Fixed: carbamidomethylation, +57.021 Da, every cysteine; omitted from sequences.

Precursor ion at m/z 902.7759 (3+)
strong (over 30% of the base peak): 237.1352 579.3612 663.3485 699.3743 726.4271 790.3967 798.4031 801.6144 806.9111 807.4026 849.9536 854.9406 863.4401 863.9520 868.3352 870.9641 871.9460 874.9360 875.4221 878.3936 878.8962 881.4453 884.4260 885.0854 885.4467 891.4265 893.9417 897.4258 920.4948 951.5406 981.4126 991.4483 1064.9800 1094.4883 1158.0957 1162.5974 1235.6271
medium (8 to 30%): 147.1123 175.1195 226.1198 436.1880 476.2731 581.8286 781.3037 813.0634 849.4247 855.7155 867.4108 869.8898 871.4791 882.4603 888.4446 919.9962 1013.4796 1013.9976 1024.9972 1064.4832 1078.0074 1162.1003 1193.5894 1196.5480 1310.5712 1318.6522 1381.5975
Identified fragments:
147.1123	y1
436.1880	y3
476.2731	b8++
579.3612	b5
581.8286	b10++
663.3485	b11++
726.4271	b6
781.3037	y6
798.4031	b14-NH3++
806.9111	b14++
854.9406	b15-NH3++
863.4401	b15++
868.3352	y7
869.8898	y15-NH3++
878.3936	y15++
878.8962	y15++ isotope
919.9962	b16++
920.4948	b16++ isotope
951.5406	b8
981.4126	y8
1064.4832	y18++
1064.9800	y18++ isotope
1094.4883	y9
1310.5712	y11
1381.5975	y12
Top candidate: KSHLIFPQPNYADTLLSEESCEK
Confidence: near certain
PTMs: only the fixed ones
Molecular formula: C119H184N30O40S
Matched intensity: 40%
Backbone bonds with an ion: 12 of 22
Observed mass: 2705.306 Da
Residues whose order the peaks leave open: K1-I5, P7-Q8, P9-N10, D13-T14, E18-S20, C21-E22

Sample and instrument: Conditions of this sample: run type: standard. The experiment used HCD for fragmentation. Origin: chemical peptide synthesis.